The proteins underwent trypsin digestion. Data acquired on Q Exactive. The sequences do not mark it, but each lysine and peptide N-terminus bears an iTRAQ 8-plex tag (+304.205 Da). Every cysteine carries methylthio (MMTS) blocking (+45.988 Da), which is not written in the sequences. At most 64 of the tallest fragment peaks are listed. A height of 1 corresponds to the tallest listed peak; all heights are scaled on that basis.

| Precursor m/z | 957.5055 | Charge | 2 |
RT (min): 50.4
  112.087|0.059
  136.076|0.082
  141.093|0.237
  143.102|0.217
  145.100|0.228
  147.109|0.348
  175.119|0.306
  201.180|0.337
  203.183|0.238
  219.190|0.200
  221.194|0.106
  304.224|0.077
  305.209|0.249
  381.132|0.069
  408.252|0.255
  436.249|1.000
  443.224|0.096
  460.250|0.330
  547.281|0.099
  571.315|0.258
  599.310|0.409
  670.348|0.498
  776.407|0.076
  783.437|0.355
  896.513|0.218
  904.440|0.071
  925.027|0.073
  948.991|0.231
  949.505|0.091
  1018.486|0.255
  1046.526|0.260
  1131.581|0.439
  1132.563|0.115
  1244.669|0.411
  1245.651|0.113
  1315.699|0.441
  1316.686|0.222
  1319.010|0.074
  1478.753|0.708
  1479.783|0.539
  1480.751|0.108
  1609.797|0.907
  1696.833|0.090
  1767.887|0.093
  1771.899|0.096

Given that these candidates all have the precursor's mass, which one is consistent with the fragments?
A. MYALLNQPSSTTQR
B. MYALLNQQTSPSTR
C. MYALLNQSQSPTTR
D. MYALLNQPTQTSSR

Select B (MYALLNQQTSPSTR). b and y ions matched: 12 for A, 14 for B, 12 for C and 12 for D.

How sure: 0.99
Peak labels:
112.087	imm(R-NH3)
136.076	imm(Y)
175.119	y1
305.209	tag ion
408.252	a1
436.249	b1
443.224	y4-NH3
460.250	y4
547.281	y5
571.315	a2
599.310	b2
670.348	b3
783.437	b4
896.513	b5
904.440	y8
948.991	precursor-NH3(2+)
1018.486	y9
1131.581	y10
1244.669	y11
1315.699	y12
1478.753	y13